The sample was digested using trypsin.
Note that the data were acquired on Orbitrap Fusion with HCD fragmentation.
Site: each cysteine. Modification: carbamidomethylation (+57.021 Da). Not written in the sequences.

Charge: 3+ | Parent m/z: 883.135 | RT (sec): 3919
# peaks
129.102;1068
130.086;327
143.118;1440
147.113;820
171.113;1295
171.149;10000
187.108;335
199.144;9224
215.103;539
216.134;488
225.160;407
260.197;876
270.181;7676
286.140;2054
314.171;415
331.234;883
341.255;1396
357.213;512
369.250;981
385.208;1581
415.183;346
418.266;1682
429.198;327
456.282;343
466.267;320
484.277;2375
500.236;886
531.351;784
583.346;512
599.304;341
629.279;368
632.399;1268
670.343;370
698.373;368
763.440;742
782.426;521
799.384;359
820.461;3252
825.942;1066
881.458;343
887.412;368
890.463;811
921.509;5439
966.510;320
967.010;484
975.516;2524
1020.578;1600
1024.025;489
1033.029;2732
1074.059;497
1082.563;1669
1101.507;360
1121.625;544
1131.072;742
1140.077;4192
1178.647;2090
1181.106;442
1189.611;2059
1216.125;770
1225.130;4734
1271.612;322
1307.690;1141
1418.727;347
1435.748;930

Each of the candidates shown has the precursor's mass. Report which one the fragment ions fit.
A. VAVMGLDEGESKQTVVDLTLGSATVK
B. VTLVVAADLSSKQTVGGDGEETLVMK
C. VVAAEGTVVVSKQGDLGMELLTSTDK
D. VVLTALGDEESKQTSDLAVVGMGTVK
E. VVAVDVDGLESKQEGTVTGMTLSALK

Answer: E

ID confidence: 0.99
Assigned peaks: 147.113 y1 | 260.197 y2 | 331.234 y3 | 418.266 y4 | 531.351 y5 | 632.399 y6 | 763.440 y7 | 820.461 y8 | 921.509 y9 | 1020.578 y10 | 1121.625 y11 | 1178.647 y12 | 1307.690 y13 | 1435.748 y14 | 782.426 y15^2 | 825.942 y16^2 | 890.463 y17^2 | 975.516 y19^2 | 1033.029 y20^2 | 1082.563 y21^2 | 1140.077 y22^2 | 1189.611 y23^2 | 1225.130 y24^2 | 199.144 b2 | 270.181 b3 | 369.250 b4 | 484.277 b5 | 583.346 b6 | 698.373 b7 | 129.102 y1-H2O | 130.086 y1-NH3 | 1418.727 y14-NH3 | 881.458 y17-H2O^2 | 966.510 y19-H2O^2 | 967.010 y19-NH3^2 | 1024.025 y20-H2O^2 | 1074.059 y21-NH3^2 | 1131.072 y22-H2O^2 | 1181.106 y23-NH3^2 | 1216.125 y24-H2O^2 | 466.267 b5-H2O | 171.149 a2 | 341.255 a4 | 456.282 a5 | 143.118 int(VA-CO) | 171.113 int(VA) | 187.108 int(VD-CO) | 215.103 int(VD) | 216.134 int(SK) | 286.140 int(AVD) | 314.171 int(VDV) | 385.208 int(VAVD) | 415.183 int(DGLE) | 429.198 int(VDVD)